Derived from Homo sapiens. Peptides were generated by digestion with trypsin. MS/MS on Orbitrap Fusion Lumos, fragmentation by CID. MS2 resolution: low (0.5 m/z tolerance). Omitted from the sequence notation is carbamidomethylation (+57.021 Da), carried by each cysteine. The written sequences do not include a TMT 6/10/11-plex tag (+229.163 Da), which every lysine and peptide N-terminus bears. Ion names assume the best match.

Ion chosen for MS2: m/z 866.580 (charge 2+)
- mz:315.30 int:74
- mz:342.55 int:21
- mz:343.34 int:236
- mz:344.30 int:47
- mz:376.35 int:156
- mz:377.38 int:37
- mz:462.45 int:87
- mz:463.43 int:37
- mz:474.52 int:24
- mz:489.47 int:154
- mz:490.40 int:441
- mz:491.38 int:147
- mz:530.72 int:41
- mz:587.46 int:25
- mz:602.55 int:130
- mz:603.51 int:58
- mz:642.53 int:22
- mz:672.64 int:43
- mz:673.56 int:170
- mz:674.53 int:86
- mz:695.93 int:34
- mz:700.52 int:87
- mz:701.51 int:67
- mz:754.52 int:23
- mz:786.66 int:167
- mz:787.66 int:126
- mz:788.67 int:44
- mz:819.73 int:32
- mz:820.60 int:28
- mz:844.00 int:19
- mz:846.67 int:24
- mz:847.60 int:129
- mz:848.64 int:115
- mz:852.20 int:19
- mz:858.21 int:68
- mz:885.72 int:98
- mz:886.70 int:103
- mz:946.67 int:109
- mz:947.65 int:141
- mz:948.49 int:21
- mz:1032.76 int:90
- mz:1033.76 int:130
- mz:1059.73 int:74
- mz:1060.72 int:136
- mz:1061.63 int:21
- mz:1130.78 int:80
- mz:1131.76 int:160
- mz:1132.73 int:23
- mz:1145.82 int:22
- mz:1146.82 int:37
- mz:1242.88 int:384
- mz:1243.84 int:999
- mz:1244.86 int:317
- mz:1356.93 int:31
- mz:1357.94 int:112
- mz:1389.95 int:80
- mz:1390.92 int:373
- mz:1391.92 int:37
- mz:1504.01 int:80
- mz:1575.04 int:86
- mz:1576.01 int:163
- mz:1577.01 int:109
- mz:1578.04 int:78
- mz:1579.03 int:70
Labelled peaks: 376.35: y1 | 489.47: y2 | 602.55: y3 | 673.56: y4 | 786.66: y5 | 885.72: y6 | 1032.76: y7 | 1145.82: y8 | 1242.88: y9 | 1389.95: y10 | 343.34: b1 | 490.40: b2 | 587.46: b3 | 700.52: b4 | 847.60: b5 | 946.67: b6 | 1059.73: b7 | 1130.78: b8 | 1243.84: b9 | 1356.93: b10 | 315.30: a1 | 462.45: a2 | 672.64: a4 | 377.38: y1 M+1 | 491.38: b2 M+1 | 603.51: y3 M+1 | 674.53: y4 M+1 | 1244.86: b9 M+1
Candidate peptides:
1. LFPLFVLALLK | 0.99
Modified residues: only the fixed ones
Formula: C83[13C]8H148N14[15N]2O16
Monoisotopic mass: 1731.1468 Da
Share of listed intensity explained: 63%
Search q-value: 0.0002
Protein match: Protein transport protein Sec24A (SEC24A, O95486)
Protein positions: 898-908
Order taken from the database: none